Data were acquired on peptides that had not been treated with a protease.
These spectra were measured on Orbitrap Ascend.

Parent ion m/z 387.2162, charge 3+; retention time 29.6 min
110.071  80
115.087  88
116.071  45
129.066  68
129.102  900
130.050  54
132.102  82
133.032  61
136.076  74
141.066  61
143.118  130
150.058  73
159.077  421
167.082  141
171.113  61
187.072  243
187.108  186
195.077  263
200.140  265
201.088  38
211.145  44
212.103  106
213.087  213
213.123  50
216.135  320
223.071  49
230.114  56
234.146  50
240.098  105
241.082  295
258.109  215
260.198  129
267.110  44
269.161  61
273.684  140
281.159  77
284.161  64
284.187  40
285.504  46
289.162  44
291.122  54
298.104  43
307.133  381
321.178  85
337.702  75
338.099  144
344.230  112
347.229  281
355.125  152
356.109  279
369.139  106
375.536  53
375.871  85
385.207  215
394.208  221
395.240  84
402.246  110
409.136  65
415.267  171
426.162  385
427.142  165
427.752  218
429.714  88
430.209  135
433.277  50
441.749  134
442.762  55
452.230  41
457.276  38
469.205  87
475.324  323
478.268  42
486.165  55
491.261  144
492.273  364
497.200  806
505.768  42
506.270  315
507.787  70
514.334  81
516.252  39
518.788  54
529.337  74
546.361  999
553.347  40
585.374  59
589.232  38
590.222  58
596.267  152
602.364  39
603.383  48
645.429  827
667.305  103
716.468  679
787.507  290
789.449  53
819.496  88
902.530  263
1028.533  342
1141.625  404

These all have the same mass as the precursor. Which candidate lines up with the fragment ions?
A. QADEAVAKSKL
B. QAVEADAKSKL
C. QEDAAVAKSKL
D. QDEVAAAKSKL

The answer is C.

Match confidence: 99%
Matched peaks: y1 (132.102), int. AV-CO (143.118), int. DA-CO (159.077), int. AV (171.113), int. DA (187.072), int. AK (200.140), int. KS (216.135), a2 (230.114), b2-H2O (240.098), b2-NH3 (241.082), b2 (258.109), y2 (260.198), y5²⁺ (273.684), int. KSK (344.230), y3 (347.229), b3-H2O (355.125), b3-NH3 (356.109), int. AKSK (415.267), b4-H2O (426.162), b4-NH3 (427.142), y9-H2O²⁺ (442.762), y4 (475.324), b5-H2O (497.200), b10-H2O²⁺ (505.768), y5-NH3 (529.337), y5 (546.361), b6-H2O (596.267), y6 (645.429), b7-H2O (667.305), y7 (716.468), y8 (787.507), y9 (902.530), b10 (1028.533)